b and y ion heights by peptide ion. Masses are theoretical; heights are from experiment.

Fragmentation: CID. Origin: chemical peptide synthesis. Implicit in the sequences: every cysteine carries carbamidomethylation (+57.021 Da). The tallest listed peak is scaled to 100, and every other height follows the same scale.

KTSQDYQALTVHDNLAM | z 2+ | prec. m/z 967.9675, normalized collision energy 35
(542.776,2) y10^2
(560.267,10) b5
(563.249,3) y5
(686.846,5) b12^2
(688.337,2) y12^2
(700.308,31) y6
(723.331,6) b6
(744.360,11) b13^2
(745.851,2) y13^2
(799.377,14) y7
(801.381,22) b14^2
(809.880,2) y14^2
(851.389,8) b7
(853.396,4) y15^2
(857.923,55) b15^2
(893.442,100) b16^2
(900.424,24) y8
(903.920,32) y16^2
(922.427,12) b8
(1013.508,10) y9
(1035.510,25) b9
(1084.546,11) y10
(1136.558,14) b10
(1212.604,7) y11
(1235.627,30) b11
(1372.686,11) b12
(1375.667,17) y12
(1487.713,7) b13
(1490.694,4) y13
(1618.753,2) y14
(1705.785,3) y15
(1806.833,1) y16

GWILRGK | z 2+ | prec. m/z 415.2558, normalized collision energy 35
(204.134,3) y2
(244.108,77) b2
(293.705,12) y5^2
(313.692,1) b5^2
(342.203,2) b6^2
(357.192,11) b3
(360.235,13) y3
(386.745,5) y6^2
(473.319,72) y4
(586.404,100) y5
(626.377,5) b5
(683.399,3) b6

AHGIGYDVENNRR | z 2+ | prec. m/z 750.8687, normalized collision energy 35
(266.125,15) b3
(379.209,5) b4
(394.212,5) y6^2
(407.198,12) b8^2
(436.230,8) b5
(471.719,5) b9^2
(528.741,8) b10^2
(533.257,2) y8^2
(559.306,20) y4
(561.768,5) y9^2
(585.762,8) b11^2
(599.294,12) b6
(618.310,15) y10^2
(646.821,27) y11^2
(663.813,12) b12^2
(688.349,15) y5
(714.321,100) b7
(715.350,43) y12^2
(787.417,55) y6
(813.389,12) b8
(902.444,10) y7
(942.432,15) b9
(1056.474,5) b10
(1122.529,5) y9
(1326.619,18) b12

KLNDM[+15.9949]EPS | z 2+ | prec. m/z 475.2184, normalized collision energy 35
(203.103,57) y2
(242.186,5) b2
(332.145,5) y3
(356.229,7) b3
(374.171,2) b6^2
(422.697,45) b7^2
(594.208,7) y5
(618.292,11) b5
(708.250,5) y6
(747.334,100) b6